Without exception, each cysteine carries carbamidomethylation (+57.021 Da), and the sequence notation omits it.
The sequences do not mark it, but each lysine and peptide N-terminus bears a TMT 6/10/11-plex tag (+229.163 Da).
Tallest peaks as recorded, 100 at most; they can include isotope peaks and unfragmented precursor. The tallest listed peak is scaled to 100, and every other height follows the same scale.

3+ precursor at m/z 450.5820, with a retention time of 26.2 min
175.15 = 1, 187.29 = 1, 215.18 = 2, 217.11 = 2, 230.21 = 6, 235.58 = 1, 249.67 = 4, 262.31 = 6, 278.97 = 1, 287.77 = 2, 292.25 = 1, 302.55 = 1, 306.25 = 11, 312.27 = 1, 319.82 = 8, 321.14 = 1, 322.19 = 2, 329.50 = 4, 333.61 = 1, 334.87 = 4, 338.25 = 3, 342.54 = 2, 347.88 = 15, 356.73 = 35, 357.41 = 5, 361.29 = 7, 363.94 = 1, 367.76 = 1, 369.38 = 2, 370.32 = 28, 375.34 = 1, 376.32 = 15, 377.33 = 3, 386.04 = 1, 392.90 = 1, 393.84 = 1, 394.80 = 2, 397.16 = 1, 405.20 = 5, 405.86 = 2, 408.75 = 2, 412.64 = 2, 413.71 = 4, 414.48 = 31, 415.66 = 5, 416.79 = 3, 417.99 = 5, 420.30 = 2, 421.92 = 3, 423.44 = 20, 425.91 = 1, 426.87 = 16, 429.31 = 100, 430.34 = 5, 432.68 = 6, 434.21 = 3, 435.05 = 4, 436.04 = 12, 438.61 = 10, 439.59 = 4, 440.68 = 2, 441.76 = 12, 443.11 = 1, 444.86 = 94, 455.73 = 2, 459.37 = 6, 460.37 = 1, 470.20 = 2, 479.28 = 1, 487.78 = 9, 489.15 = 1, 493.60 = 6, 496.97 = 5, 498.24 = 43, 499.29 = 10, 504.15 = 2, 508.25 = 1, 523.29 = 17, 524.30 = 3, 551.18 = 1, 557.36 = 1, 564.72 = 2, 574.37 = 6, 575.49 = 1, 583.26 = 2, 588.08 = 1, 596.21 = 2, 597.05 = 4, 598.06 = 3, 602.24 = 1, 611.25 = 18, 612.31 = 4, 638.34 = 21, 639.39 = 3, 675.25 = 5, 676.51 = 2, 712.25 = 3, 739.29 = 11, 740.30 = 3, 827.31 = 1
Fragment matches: y1 +K (376.32), y2 +M[Oxidation] (523.29), y3 +D (638.34), y3^2 (319.82), y4 +T (739.29), y4^2 (370.32), y5^2 +I (426.87), b2 +MH (498.24), b3 +I (611.25), b3^2 (306.25), b4 +T (712.25), b4^2 (356.73), b5^2 +D (414.48), b6^2 +M[Oxidation] (487.78), b4-18^2 (347.88), a2 (470.20), parent-18^3 (444.86), y1 M+1 (377.33), b2 M+1 (499.29), y2 M+1 (524.30), b3 M+1 (612.31), y3 M+1 (639.39), y4 M+1 (740.30)
Top hit: MHITDM[Oxidation]K
Match probability: 0.99
Modifications: oxidation on M6; Chemical formula: C52[13C]8H102N12[15N]2O16S2; Calculated monoisotopic mass: 1348.7249 Da; Error: -0.5 ppm; Backbone bonds with an ion: 5 of 6; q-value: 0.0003; Species: Homo sapiens; Order not shown by the fragments: M1-H2

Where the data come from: Source organism: Homo sapiens. Sample conditions: run type: fraction series; material: hiPSC-derived pancreatic endocrine cells and adult pancreatic islets (mixed in TMT pool); extract: basic pH reversed-phase peptide fraction. Peptides were produced with trypsin as the protease. Instrument = Orbitrap Fusion; fragmentation = CID. Fragment masses are of low resolution, good to about 0.5 m/z.